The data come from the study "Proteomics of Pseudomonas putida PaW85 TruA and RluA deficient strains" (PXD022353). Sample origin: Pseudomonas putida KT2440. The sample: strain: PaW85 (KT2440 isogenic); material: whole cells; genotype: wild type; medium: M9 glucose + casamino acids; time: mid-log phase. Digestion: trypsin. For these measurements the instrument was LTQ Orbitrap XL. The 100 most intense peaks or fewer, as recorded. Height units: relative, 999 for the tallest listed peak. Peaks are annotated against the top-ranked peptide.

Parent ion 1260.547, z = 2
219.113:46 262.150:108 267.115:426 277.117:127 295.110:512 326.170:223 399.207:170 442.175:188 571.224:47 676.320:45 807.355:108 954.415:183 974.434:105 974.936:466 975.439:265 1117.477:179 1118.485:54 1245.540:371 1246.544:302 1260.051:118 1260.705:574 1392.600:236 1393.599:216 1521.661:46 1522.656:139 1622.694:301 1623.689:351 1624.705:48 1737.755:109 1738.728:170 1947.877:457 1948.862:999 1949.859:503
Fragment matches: 262.150 y2, 399.207 y3, 676.320 y5, 807.355 y6, 954.415 y7, 1117.477 y8, 1245.540 y10, 1392.600 y11, 1521.661 y12, 1622.694 y13, 1737.755 y14, 1947.877 y16, 974.434 y16²⁺, 326.170 DPL internal, 442.175 YFM internal, 1118.485 y8 M+1, 1246.544 y10 M+1, 1393.599 y11 M+1, 1623.689 y13 M+1, 1624.705 y13 M+2
Rank 1: YM(+15.99)FDPLDTEFGAYFMNYHSR
Assignment confidence: fairly high, 90%
Runners-up: none found
PTMs: oxidation on M2
Theoretical neutral mass: 2519.0562 Da
Intensity explained: 46%
Bonds covered: 12 of 19
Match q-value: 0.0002
Observed mass: 2519.079 Da
Order taken from the database: Y1-D4, P5-L6, G11-A12, N16-Y17, S19-R20